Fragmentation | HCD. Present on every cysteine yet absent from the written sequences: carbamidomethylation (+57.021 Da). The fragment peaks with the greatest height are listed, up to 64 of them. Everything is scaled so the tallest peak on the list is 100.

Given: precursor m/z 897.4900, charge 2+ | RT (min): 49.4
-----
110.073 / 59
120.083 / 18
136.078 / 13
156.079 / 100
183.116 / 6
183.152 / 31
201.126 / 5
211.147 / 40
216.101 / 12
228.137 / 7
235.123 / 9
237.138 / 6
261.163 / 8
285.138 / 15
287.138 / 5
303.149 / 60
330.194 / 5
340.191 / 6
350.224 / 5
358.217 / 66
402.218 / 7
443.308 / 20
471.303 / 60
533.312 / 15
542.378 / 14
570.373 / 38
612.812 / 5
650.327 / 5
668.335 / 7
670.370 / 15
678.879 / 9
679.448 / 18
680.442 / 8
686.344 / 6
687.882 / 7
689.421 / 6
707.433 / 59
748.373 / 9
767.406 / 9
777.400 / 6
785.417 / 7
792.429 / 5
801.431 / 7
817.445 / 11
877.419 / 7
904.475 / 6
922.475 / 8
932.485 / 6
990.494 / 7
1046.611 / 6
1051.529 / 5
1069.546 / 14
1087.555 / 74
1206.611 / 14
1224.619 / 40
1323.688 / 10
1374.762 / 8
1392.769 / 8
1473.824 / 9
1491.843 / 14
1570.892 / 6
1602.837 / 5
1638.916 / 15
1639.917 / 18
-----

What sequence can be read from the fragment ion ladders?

The precursor, m/z 897.4900 with charge state 2+, has neutral mass 1792.965 Da.

y series read C-terminus first; origin at water plus a proton (19.018):
y1 156.079: +137.061 = H
y2 303.149: +147.070 = F
y3 402.218: +99.069 = V
y ion 748.373: +346.155 = a gap (residues unknown)
y ion 877.419: +129.046 = E
y ion 990.494: +113.075 = L/I
y ion 1087.555: +97.061 = P
y ion 1224.619: +137.064 = H
y ion 1323.688: +99.069 = V
Beyond the last y ion, up to the whole peptide (MH+): 470.28 = a gap (residues unknown)

b ladder as read from the N-terminus, with a proton (1.007) as the base:
b2 211.147: +210.140 = possibly L/I + P
b3 358.217: +147.070 = F
b4 471.303: +113.086 = L/I
b5 570.373: +99.070 = V
b6 707.433: +137.060 = H
b ion 1046.611: +339.178 = a gap (residues unknown)
b ion 1392.769: +346.158 = a gap (residues unknown)
b ion 1491.843: +99.074 = V
b ion 1638.916: +147.073 = F
Last b ion to whole peptide (MH+, less water): 137.05 = H

Combined: [210.140]FLVHPLE[346.158]VFH. These steps give only the mass of each gap. I and L are not distinguished.

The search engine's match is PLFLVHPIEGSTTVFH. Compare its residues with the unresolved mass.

PL weighs 210.137, for the gap of 210.140.
GSTT weighs 346.149, for the gap of 346.158.
Peptide mass: 1792.951 Da (calculated).

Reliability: 0.99
Interpreted peaks: 110.073 -> Imm-H | 120.083 -> Imm-F | 156.079 -> y1 | 183.116 -> int TV-H2O | 183.152 -> a2 | 201.126 -> int TV | 211.147 -> b2 | 235.123 -> int HP | 237.138 -> int VH | 261.163 -> int LF | 285.138 -> y2-H2O | 303.149 -> y2 | 340.191 -> int PIE | 350.224 -> int LVH | 358.217 -> b3 | 402.218 -> y3 | 443.308 -> a4 | 471.303 -> b4 | 542.378 -> a5 | 570.373 -> b5 | 612.812 -> y11(2+) | 687.882 -> b13-H2O(2+) | 689.421 -> b6-H2O | 707.433 -> b6 | 748.373 -> y7 | 792.429 -> y14(2+) | 877.419 -> y8 | 990.494 -> y9 | 1046.611 -> b9 | 1069.546 -> y10-H2O | 1087.555 -> y10 | 1206.611 -> y11-H2O | 1224.619 -> y11 | 1323.688 -> y12 | 1374.762 -> b13-H2O | 1392.769 -> b13 | 1473.824 -> b14-H2O | 1491.843 -> b14 | 1638.916 -> b15 | 1639.917 -> b15+i